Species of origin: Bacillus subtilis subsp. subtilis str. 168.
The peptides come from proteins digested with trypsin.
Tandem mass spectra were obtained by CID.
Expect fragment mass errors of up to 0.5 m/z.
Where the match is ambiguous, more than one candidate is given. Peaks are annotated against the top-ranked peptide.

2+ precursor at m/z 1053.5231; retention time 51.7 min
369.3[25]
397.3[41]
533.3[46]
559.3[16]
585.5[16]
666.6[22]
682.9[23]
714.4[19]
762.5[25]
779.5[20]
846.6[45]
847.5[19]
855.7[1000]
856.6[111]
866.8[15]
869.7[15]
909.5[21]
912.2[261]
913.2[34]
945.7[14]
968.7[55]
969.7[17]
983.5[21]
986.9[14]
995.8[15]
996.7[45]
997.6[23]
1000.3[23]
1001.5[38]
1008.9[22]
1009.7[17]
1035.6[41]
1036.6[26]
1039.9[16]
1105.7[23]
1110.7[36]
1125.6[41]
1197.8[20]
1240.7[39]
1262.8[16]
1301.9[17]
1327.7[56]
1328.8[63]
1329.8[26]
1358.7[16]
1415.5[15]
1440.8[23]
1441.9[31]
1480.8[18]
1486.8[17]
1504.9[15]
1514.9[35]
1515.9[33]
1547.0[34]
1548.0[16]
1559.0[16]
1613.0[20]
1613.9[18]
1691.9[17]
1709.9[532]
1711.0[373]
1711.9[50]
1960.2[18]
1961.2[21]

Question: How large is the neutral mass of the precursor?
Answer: 2105.032 Da, i.e. (m/z − 1.00728) × 2.

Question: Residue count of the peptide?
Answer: The peptide has 19 residues.

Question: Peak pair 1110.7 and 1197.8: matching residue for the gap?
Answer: Gap: 87.1 | Match: serine (S) | Residue mass: 87.0

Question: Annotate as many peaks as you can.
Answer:
369.3  a4
397.3  b4
666.6  b7
762.5  y6
846.6  y15-H2O^2
855.7  y15^2
909.5  y7
912.2  y16^2
968.7  y17^2
996.7  y8
997.6  y8 13C
1110.7  b11
1125.6  y9
1197.8  b12
1240.7  y10
1327.7  y11
1440.8  y12
1486.8  b14-H2O
1504.9  b14
1691.9  y15-H2O
1709.9  y15
1711.0  y15 13C

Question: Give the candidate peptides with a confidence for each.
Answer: AVLIPGDLSDESFC[Carbamidomethyl]QDLVK (prob. 0.99)

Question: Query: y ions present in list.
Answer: y6, y7, y8, y9, y10, y11, y12, y15, y16 and y17.

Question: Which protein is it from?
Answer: Uncharacterized oxidoreductase YhxD (yhxD, P40398), residues 104 to 122.

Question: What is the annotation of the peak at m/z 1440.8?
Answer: You are looking at y12 at m/z 1440.8, which corresponds to the last 12 residues (LSDESFCQDLVK), charge 1+.

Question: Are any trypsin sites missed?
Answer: None.